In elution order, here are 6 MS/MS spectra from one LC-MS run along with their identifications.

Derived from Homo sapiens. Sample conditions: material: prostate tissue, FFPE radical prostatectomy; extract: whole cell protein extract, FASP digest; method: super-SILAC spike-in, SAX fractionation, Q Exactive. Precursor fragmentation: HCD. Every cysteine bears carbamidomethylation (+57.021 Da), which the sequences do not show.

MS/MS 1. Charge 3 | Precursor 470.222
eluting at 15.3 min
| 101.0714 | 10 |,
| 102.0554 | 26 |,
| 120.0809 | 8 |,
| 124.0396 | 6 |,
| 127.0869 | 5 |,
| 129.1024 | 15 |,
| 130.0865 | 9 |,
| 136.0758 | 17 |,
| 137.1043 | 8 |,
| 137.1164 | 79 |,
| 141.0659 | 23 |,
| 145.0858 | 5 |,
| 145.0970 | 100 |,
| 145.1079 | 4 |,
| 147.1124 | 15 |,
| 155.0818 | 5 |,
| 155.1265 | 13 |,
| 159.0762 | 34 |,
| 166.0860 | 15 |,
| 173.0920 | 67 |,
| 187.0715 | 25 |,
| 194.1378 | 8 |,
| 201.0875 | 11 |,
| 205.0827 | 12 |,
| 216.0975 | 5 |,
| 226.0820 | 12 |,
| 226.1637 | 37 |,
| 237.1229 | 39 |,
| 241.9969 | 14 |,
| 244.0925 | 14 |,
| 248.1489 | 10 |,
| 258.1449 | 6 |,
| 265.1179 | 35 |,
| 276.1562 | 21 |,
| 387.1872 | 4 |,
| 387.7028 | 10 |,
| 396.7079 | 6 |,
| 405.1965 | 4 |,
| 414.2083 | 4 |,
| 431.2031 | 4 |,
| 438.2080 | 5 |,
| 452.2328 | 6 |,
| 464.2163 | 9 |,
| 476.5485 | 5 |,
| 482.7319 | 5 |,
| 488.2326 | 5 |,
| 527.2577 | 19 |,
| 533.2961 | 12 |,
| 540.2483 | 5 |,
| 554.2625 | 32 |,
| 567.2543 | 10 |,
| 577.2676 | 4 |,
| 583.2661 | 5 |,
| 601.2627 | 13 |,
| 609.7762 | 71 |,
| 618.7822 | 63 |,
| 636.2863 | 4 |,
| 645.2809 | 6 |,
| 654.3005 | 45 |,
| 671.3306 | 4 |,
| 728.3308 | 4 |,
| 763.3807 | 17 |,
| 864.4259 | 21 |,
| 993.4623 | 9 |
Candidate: TAENETTEKEEK (99%)
Explained intensity: 54%
Source protein: Caldesmon (CALD1, Q05682)
Position in protein: 141-152
Peak assignments:
| 101.0714 | 10 | (?),
| 102.0554 | 26 | (imm. E),
| 120.0809 | 8 | (?),
| 124.0396 | 6 | (?),
| 127.0869 | 5 | (?),
| 129.1024 | 15 | (y1-H2O),
| 130.0865 | 9 | (y1-NH3),
| 136.0758 | 17 | (?),
| 137.1043 | 8 | (?),
| 137.1164 | 79 | (?),
| 141.0659 | 23 | (?),
| 145.0858 | 5 | (?),
| 145.0970 | 100 | (a2),
| 145.1079 | 4 | (?),
| 147.1124 | 15 | (y1),
| 155.0818 | 5 | (b2-H2O),
| 155.1265 | 13 | (?),
| 159.0762 | 34 | (?),
| 166.0860 | 15 | (?),
| 173.0920 | 67 | (b2),
| 187.0715 | 25 | (?),
| 194.1378 | 8 | (?),
| 201.0875 | 11 | (internal AE),
| 205.0827 | 12 | (?),
| 216.0975 | 5 | (internal EN-CO),
| 226.0820 | 12 | (internal EN-H2O),
| 226.1637 | 37 | (?),
| 237.1229 | 39 | (?),
| 241.9969 | 14 | (?),
| 244.0925 | 14 | (internal EN),
| 248.1489 | 10 | (?),
| 258.1449 | 6 | (y2-H2O),
| 265.1179 | 35 | (?),
| 276.1562 | 21 | (y2),
| 387.1872 | 4 | (y3-H2O),
| 387.7028 | 10 | (?),
| 396.7079 | 6 | (?),
| 405.1965 | 4 | (y3),
| 414.2083 | 4 | (?),
| 431.2031 | 4 | (?),
| 438.2080 | 5 | (?),
| 452.2328 | 6 | (?),
| 464.2163 | 9 | (p-H2O³⁺),
| 476.5485 | 5 | (?),
| 482.7319 | 5 | (?),
| 488.2326 | 5 | (y8-H2O²⁺),
| 527.2577 | 19 | (?),
| 533.2961 | 12 | (y4),
| 540.2483 | 5 | (?),
| 554.2625 | 32 | (y9²⁺),
| 567.2543 | 10 | (b10²⁺),
| 577.2676 | 4 | (?),
| 583.2661 | 5 | (?),
| 601.2627 | 13 | (?),
| 609.7762 | 71 | (y10-H2O²⁺),
| 618.7822 | 63 | (y10²⁺),
| 636.2863 | 4 | (?),
| 645.2809 | 6 | (?),
| 654.3005 | 45 | (y11²⁺),
| 671.3306 | 4 | (?),
| 728.3308 | 4 | (?),
| 763.3807 | 17 | (y6),
| 864.4259 | 21 | (y7),
| 993.4623 | 9 | (y8)

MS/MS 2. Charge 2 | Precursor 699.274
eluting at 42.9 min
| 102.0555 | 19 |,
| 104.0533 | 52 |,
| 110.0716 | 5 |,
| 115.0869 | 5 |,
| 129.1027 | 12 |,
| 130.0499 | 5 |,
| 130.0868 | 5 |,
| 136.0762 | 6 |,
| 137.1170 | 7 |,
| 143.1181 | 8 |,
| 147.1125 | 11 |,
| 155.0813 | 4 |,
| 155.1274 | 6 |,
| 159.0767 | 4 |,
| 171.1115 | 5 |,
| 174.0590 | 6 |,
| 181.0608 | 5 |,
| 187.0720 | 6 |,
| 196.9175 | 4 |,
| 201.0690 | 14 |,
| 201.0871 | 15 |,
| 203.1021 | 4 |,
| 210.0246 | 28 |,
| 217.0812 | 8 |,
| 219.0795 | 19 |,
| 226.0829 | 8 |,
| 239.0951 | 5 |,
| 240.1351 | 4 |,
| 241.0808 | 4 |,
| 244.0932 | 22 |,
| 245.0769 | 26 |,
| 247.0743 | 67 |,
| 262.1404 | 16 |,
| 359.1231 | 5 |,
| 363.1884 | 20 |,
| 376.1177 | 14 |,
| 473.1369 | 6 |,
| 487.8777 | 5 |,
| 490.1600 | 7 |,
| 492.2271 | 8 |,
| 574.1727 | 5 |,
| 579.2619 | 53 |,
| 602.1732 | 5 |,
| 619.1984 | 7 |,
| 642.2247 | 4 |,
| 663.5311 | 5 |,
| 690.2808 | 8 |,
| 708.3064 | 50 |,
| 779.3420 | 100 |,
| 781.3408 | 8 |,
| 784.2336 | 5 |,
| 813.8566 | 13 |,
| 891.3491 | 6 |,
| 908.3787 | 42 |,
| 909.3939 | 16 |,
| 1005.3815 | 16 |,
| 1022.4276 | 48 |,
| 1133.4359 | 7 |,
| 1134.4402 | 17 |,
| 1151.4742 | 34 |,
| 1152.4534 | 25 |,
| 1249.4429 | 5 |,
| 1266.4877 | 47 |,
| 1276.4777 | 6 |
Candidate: MDENEAESETDK (99%)
Explained intensity: 73%
Source protein: Golgi membrane protein 1 (GOLM1, Q8NBJ4)
Position in protein: 353-364
Peak assignments:
| 102.0555 | 19 | (imm. E),
| 104.0533 | 52 | (imm. M),
| 110.0716 | 5 | (?),
| 115.0869 | 5 | (?),
| 129.1027 | 12 | (y1-H2O),
| 130.0499 | 5 | (?),
| 130.0868 | 5 | (y1-NH3),
| 136.0762 | 6 | (?),
| 137.1170 | 7 | (?),
| 143.1181 | 8 | (?),
| 147.1125 | 11 | (y1),
| 155.0813 | 4 | (?),
| 155.1274 | 6 | (?),
| 159.0767 | 4 | (?),
| 171.1115 | 5 | (?),
| 174.0590 | 6 | (?),
| 181.0608 | 5 | (?),
| 187.0720 | 6 | (?),
| 196.9175 | 4 | (?),
| 201.0690 | 14 | (?),
| 201.0871 | 15 | (internal EA),
| 203.1021 | 4 | (?),
| 210.0246 | 28 | (?),
| 217.0812 | 8 | (internal ES),
| 219.0795 | 19 | (a2),
| 226.0829 | 8 | (internal EN-H2O),
| 239.0951 | 5 | (?),
| 240.1351 | 4 | (?),
| 241.0808 | 4 | (?),
| 244.0932 | 22 | (internal EN),
| 245.0769 | 26 | (internal DE),
| 247.0743 | 67 | (b2),
| 262.1404 | 16 | (y2),
| 359.1231 | 5 | (?),
| 363.1884 | 20 | (y3),
| 376.1177 | 14 | (b3),
| 473.1369 | 6 | (b4-NH3),
| 487.8777 | 5 | (?),
| 490.1600 | 7 | (b4),
| 492.2271 | 8 | (y4),
| 574.1727 | 5 | (?),
| 579.2619 | 53 | (y5),
| 602.1732 | 5 | (b5-NH3),
| 619.1984 | 7 | (b5),
| 642.2247 | 4 | (?),
| 663.5311 | 5 | (?),
| 690.2808 | 8 | (?),
| 708.3064 | 50 | (y6),
| 779.3420 | 100 | (y7),
| 781.3408 | 8 | (?),
| 784.2336 | 5 | (?),
| 813.8566 | 13 | (?),
| 891.3491 | 6 | (y8-NH3),
| 908.3787 | 42 | (y8),
| 909.3939 | 16 | (?),
| 1005.3815 | 16 | (?),
| 1022.4276 | 48 | (y9),
| 1133.4359 | 7 | (?),
| 1134.4402 | 17 | (y10-NH3),
| 1151.4742 | 34 | (y10),
| 1152.4534 | 25 | (?),
| 1249.4429 | 5 | (?),
| 1266.4877 | 47 | (y11),
| 1276.4777 | 6 | (?)

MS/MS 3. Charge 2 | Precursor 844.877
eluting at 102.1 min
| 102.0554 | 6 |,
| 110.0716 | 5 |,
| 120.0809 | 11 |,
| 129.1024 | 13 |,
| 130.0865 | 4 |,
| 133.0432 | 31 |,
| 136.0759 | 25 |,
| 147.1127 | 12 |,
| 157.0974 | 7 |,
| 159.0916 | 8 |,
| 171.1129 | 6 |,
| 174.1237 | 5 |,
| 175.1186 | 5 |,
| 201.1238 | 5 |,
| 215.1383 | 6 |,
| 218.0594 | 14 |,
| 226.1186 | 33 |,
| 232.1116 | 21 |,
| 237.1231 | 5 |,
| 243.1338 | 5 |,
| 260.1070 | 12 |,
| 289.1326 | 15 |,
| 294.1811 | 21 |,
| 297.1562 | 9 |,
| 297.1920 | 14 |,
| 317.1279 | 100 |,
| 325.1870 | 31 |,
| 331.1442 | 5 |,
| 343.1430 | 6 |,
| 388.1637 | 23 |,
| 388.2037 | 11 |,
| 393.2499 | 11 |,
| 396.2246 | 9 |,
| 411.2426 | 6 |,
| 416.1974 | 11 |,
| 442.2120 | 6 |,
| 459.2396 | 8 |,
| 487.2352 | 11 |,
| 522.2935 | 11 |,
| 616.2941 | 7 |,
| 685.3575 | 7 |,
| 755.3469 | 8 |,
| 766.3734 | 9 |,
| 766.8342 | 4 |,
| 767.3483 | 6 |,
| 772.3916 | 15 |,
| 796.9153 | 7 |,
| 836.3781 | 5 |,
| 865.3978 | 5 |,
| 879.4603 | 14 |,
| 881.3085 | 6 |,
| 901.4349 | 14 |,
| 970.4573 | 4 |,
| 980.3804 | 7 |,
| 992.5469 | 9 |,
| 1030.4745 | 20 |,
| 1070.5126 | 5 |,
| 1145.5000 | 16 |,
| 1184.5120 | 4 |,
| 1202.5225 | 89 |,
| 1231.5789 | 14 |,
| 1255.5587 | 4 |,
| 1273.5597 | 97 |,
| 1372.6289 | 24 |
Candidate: VGCVAGDEESYEVFK (99%)
Explained intensity: 73%
Peak assignments:
| 102.0554 | 6 | (imm. E),
| 110.0716 | 5 | (?),
| 120.0809 | 11 | (imm. F),
| 129.1024 | 13 | (a2),
| 130.0865 | 4 | (y1-NH3),
| 133.0432 | 31 | (imm. C(cam)),
| 136.0759 | 25 | (imm. Y),
| 147.1127 | 12 | (y1),
| 157.0974 | 7 | (b2),
| 159.0916 | 8 | (?),
| 171.1129 | 6 | (internal VA),
| 174.1237 | 5 | (?),
| 175.1186 | 5 | (?),
| 201.1238 | 5 | (?),
| 215.1383 | 6 | (?),
| 218.0594 | 14 | (internal GC),
| 226.1186 | 33 | (?),
| 232.1116 | 21 | (internal CV-CO),
| 237.1231 | 5 | (?),
| 243.1338 | 5 | (?),
| 260.1070 | 12 | (internal CV),
| 289.1326 | 15 | (a3),
| 294.1811 | 21 | (y2),
| 297.1562 | 9 | (?),
| 297.1920 | 14 | (?),
| 317.1279 | 100 | (b3),
| 325.1870 | 31 | (?),
| 331.1442 | 5 | (internal CVA),
| 343.1430 | 6 | (?),
| 388.1637 | 23 | (internal GCVA),
| 388.2037 | 11 | (a4),
| 393.2499 | 11 | (y3),
| 396.2246 | 9 | (?),
| 411.2426 | 6 | (?),
| 416.1974 | 11 | (b4),
| 442.2120 | 6 | (y7-H2O²⁺),
| 459.2396 | 8 | (a5),
| 487.2352 | 11 | (b5),
| 522.2935 | 11 | (y4),
| 616.2941 | 7 | (?),
| 685.3575 | 7 | (y5),
| 755.3469 | 8 | (?),
| 766.3734 | 9 | (?),
| 766.8342 | 4 | (y13²⁺),
| 767.3483 | 6 | (?),
| 772.3916 | 15 | (y6),
| 796.9153 | 7 | (?),
| 836.3781 | 5 | (?),
| 865.3978 | 5 | (?),
| 879.4603 | 14 | (?),
| 881.3085 | 6 | (?),
| 901.4349 | 14 | (y7),
| 970.4573 | 4 | (?),
| 980.3804 | 7 | (?),
| 992.5469 | 9 | (?),
| 1030.4745 | 20 | (y8),
| 1070.5126 | 5 | (?),
| 1145.5000 | 16 | (y9),
| 1184.5120 | 4 | (y10-H2O),
| 1202.5225 | 89 | (y10),
| 1231.5789 | 14 | (?),
| 1255.5587 | 4 | (y11-H2O),
| 1273.5597 | 97 | (y11),
| 1372.6289 | 24 | (y12)

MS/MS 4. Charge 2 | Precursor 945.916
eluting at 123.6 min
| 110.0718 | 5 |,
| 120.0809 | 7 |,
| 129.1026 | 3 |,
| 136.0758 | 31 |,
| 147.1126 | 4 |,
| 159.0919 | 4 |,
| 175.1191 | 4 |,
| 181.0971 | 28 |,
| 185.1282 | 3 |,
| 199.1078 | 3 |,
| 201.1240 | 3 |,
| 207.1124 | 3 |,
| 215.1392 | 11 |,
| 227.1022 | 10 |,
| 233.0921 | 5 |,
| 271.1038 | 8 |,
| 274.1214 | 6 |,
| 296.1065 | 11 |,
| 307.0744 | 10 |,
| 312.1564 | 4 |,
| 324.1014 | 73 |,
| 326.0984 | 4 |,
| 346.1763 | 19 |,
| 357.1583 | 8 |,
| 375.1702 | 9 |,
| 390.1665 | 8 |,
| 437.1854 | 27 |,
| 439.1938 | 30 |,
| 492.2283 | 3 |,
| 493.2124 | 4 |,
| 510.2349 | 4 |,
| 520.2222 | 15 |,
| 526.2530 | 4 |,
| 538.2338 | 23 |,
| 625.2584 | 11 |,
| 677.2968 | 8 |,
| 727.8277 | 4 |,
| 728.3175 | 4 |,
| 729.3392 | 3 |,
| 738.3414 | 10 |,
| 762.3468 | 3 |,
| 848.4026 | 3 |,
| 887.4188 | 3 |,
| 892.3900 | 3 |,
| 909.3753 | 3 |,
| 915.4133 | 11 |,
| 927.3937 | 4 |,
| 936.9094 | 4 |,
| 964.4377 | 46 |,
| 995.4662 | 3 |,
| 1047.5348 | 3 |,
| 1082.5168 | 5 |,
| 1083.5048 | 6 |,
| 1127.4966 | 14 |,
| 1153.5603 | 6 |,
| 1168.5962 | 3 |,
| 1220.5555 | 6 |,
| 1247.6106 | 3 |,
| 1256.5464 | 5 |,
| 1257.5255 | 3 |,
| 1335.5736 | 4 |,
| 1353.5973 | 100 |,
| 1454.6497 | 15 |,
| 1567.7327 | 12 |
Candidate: YCLTPEYPELGEPAHN[Deamidated] (99%)
Explained intensity: 78%
Source protein: Calponin-1 (CNN1, P51911)
Position in protein: 272-287
Peak assignments:
| 110.0718 | 5 | (imm. H),
| 120.0809 | 7 | (?),
| 129.1026 | 3 | (?),
| 136.0758 | 31 | (imm. Y),
| 147.1126 | 4 | (?),
| 159.0919 | 4 | (?),
| 175.1191 | 4 | (?),
| 181.0971 | 28 | (internal TP-H2O),
| 185.1282 | 3 | (?),
| 199.1078 | 3 | (internal TP),
| 201.1240 | 3 | (?),
| 207.1124 | 3 | (?),
| 215.1392 | 11 | (internal LT),
| 227.1022 | 10 | (internal PE),
| 233.0921 | 5 | (?),
| 271.1038 | 8 | (y2),
| 274.1214 | 6 | (internal CL),
| 296.1065 | 11 | (a2),
| 307.0744 | 10 | (?),
| 312.1564 | 4 | (?),
| 324.1014 | 73 | (b2),
| 326.0984 | 4 | (?),
| 346.1763 | 19 | (?),
| 357.1583 | 8 | (internal CLT-H2O),
| 375.1702 | 9 | (internal CLT),
| 390.1665 | 8 | (internal PEY),
| 437.1854 | 27 | (b3),
| 439.1938 | 30 | (y4),
| 492.2283 | 3 | (?),
| 493.2124 | 4 | (?),
| 510.2349 | 4 | (a4),
| 520.2222 | 15 | (b4-H2O),
| 526.2530 | 4 | (internal PELGE),
| 538.2338 | 23 | (b4),
| 625.2584 | 11 | (y6),
| 677.2968 | 8 | (y12²⁺),
| 727.8277 | 4 | (y13²⁺),
| 728.3175 | 4 | (?),
| 729.3392 | 3 | (?),
| 738.3414 | 10 | (y7),
| 762.3468 | 3 | (?),
| 848.4026 | 3 | (?),
| 887.4188 | 3 | (?),
| 892.3900 | 3 | (?),
| 909.3753 | 3 | (b7-H2O),
| 915.4133 | 11 | (?),
| 927.3937 | 4 | (b7),
| 936.9094 | 4 | (p-H2O²⁺),
| 964.4377 | 46 | (y9),
| 995.4662 | 3 | (?),
| 1047.5348 | 3 | (?),
| 1082.5168 | 5 | (?),
| 1083.5048 | 6 | (?),
| 1127.4966 | 14 | (y10),
| 1153.5603 | 6 | (?),
| 1168.5962 | 3 | (?),
| 1220.5555 | 6 | (?),
| 1247.6106 | 3 | (?),
| 1256.5464 | 5 | (y11),
| 1257.5255 | 3 | (?),
| 1335.5736 | 4 | (?),
| 1353.5973 | 100 | (y12),
| 1454.6497 | 15 | (y13),
| 1567.7327 | 12 | (y14)

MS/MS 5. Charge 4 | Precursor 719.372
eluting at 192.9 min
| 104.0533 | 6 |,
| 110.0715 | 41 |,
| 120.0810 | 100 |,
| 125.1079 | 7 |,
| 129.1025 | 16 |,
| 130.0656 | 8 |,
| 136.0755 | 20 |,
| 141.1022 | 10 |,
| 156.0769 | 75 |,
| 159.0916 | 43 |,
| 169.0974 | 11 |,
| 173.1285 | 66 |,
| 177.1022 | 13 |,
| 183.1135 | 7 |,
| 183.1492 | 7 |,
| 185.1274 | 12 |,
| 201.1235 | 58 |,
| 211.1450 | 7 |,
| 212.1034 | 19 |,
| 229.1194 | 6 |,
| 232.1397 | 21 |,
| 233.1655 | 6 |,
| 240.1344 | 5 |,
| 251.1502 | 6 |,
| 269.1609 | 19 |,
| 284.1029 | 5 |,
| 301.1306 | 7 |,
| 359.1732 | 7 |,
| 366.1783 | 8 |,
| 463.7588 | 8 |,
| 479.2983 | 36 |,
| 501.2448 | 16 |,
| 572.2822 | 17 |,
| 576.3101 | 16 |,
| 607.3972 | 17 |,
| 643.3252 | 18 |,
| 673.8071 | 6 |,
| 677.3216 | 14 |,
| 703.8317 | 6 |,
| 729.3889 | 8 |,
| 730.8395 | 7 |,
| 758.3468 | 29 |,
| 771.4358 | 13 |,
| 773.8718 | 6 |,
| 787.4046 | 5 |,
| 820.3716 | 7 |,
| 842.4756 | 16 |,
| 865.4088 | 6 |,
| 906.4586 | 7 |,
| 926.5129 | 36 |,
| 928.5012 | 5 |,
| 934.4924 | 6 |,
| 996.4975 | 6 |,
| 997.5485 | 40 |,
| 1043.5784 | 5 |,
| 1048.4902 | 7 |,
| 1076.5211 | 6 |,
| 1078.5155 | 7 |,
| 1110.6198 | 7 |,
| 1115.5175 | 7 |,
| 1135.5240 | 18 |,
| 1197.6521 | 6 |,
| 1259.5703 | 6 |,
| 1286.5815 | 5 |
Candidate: LSGDWNPLHIDPNFASLAGFDKPILH (90%)
Explained intensity: 62%
Source protein: Peroxisomal multifunctional enzyme type 2 (HSD17B4, P51659)
Position in protein: 507-532
Peak assignments:
| 104.0533 | 6 | (?),
| 110.0715 | 41 | (imm. H),
| 120.0810 | 100 | (imm. F),
| 125.1079 | 7 | (?),
| 129.1025 | 16 | (?),
| 130.0656 | 8 | (?),
| 136.0755 | 20 | (?),
| 141.1022 | 10 | (?),
| 156.0769 | 75 | (y1),
| 159.0916 | 43 | (imm. W),
| 169.0974 | 11 | (?),
| 173.1285 | 66 | (a2),
| 177.1022 | 13 | (?),
| 183.1135 | 7 | (b2-H2O),
| 183.1492 | 7 | (internal PL-CO),
| 185.1274 | 12 | (internal LA),
| 201.1235 | 58 | (b2),
| 211.1450 | 7 | (internal PL),
| 212.1034 | 19 | (internal NP),
| 229.1194 | 6 | (internal ID),
| 232.1397 | 21 | (?),
| 233.1655 | 6 | (?),
| 240.1344 | 5 | (b3-H2O),
| 251.1502 | 6 | (y2-H2O),
| 269.1609 | 19 | (y2),
| 284.1029 | 5 | (?),
| 301.1306 | 7 | (internal WN),
| 359.1732 | 7 | (internal PNF),
| 366.1783 | 8 | (internal HID),
| 463.7588 | 8 | (y8²⁺),
| 479.2983 | 36 | (y4),
| 501.2448 | 16 | (?),
| 572.2822 | 17 | (?),
| 576.3101 | 16 | (internal PLHID),
| 607.3972 | 17 | (y5),
| 643.3252 | 18 | (?),
| 673.8071 | 6 | (?),
| 677.3216 | 14 | (?),
| 703.8317 | 6 | (?),
| 729.3889 | 8 | (?),
| 730.8395 | 7 | (?),
| 758.3468 | 29 | (?),
| 771.4358 | 13 | (?),
| 773.8718 | 6 | (?),
| 787.4046 | 5 | (?),
| 820.3716 | 7 | (?),
| 842.4756 | 16 | (?),
| 865.4088 | 6 | (?),
| 906.4586 | 7 | (?),
| 926.5129 | 36 | (y8),
| 928.5012 | 5 | (?),
| 934.4924 | 6 | (?),
| 996.4975 | 6 | (?),
| 997.5485 | 40 | (y9),
| 1043.5784 | 5 | (?),
| 1048.4902 | 7 | (?),
| 1076.5211 | 6 | (?),
| 1078.5155 | 7 | (?),
| 1110.6198 | 7 | (?),
| 1115.5175 | 7 | (?),
| 1135.5240 | 18 | (?),
| 1197.6521 | 6 | (?),
| 1259.5703 | 6 | (?),
| 1286.5815 | 5 | (?)

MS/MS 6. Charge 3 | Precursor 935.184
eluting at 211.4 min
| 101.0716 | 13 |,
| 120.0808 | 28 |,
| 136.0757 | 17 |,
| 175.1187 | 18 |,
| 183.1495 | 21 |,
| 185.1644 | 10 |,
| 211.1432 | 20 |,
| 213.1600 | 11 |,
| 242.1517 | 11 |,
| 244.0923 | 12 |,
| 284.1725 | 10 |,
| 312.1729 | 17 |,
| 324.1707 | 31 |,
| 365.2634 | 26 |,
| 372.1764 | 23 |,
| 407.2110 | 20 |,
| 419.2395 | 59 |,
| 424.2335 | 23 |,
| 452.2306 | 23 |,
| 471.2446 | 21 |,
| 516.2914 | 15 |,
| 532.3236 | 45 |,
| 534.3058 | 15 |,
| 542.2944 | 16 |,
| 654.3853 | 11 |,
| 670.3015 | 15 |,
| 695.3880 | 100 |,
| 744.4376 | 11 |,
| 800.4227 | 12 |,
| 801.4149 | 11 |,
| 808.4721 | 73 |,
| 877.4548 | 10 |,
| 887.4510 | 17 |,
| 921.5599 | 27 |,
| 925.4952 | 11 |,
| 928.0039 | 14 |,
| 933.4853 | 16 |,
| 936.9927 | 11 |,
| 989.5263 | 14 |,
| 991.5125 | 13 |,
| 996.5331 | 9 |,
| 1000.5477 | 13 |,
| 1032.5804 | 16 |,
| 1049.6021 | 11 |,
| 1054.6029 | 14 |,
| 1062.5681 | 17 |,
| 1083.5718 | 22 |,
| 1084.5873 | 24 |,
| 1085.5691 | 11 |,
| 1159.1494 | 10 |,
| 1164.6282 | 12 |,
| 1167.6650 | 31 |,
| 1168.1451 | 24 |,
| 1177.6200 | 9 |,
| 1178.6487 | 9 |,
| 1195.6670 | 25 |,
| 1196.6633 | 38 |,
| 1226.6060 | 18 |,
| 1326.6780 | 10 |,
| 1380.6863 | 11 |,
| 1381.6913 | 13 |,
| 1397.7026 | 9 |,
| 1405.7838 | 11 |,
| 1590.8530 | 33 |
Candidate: [Acetyl]-LWQPIPVHTVPLSEDQLLYLPFR (99%)
Explained intensity: 54%
Source protein: Prostatic acid phosphatase (ACP3, P15309)
Position in protein: 137-159
Peak assignments:
| 101.0716 | 13 | (imm. Q),
| 120.0808 | 28 | (imm. F),
| 136.0757 | 17 | (imm. Y),
| 175.1187 | 18 | (y1),
| 183.1495 | 21 | (internal PI-CO),
| 185.1644 | 10 | (?),
| 211.1432 | 20 | (internal PI),
| 213.1600 | 11 | (?),
| 242.1517 | 11 | (internal QL),
| 244.0923 | 12 | (internal DQ),
| 284.1725 | 10 | (?),
| 312.1729 | 17 | (?),
| 324.1707 | 31 | (b2-H2O),
| 365.2634 | 26 | (?),
| 372.1764 | 23 | (?),
| 407.2110 | 20 | (?),
| 419.2395 | 59 | (y3),
| 424.2335 | 23 | (?),
| 452.2306 | 23 | (b3-H2O),
| 471.2446 | 21 | (?),
| 516.2914 | 15 | (?),
| 532.3236 | 45 | (y4),
| 534.3058 | 15 | (internal PVHTV),
| 542.2944 | 16 | (?),
| 654.3853 | 11 | (?),
| 670.3015 | 15 | (internal PLSEDQ),
| 695.3880 | 100 | (y5),
| 744.4376 | 11 | (?),
| 800.4227 | 12 | (?),
| 801.4149 | 11 | (?),
| 808.4721 | 73 | (y6),
| 877.4548 | 10 | (?),
| 887.4510 | 17 | (?),
| 921.5599 | 27 | (y7),
| 925.4952 | 11 | (?),
| 928.0039 | 14 | (?),
| 933.4853 | 16 | (b16-NH3²⁺),
| 936.9927 | 11 | (?),
| 989.5263 | 14 | (b17-H2O²⁺),
| 991.5125 | 13 | (?),
| 996.5331 | 9 | (b8-NH3),
| 1000.5477 | 13 | (?),
| 1032.5804 | 16 | (y8-NH3),
| 1049.6021 | 11 | (y8),
| 1054.6029 | 14 | (?),
| 1062.5681 | 17 | (y18²⁺),
| 1083.5718 | 22 | (?),
| 1084.5873 | 24 | (?),
| 1085.5691 | 11 | (?),
| 1159.1494 | 10 | (?),
| 1164.6282 | 12 | (y9),
| 1167.6650 | 31 | (?),
| 1168.1451 | 24 | (?),
| 1177.6200 | 9 | (?),
| 1178.6487 | 9 | (?),
| 1195.6670 | 25 | (b10-H2O),
| 1196.6633 | 38 | (?),
| 1226.6060 | 18 | (?),
| 1326.6780 | 10 | (?),
| 1380.6863 | 11 | (?),
| 1381.6913 | 13 | (?),
| 1397.7026 | 9 | (?),
| 1405.7838 | 11 | (b12-H2O),
| 1590.8530 | 33 | (y13)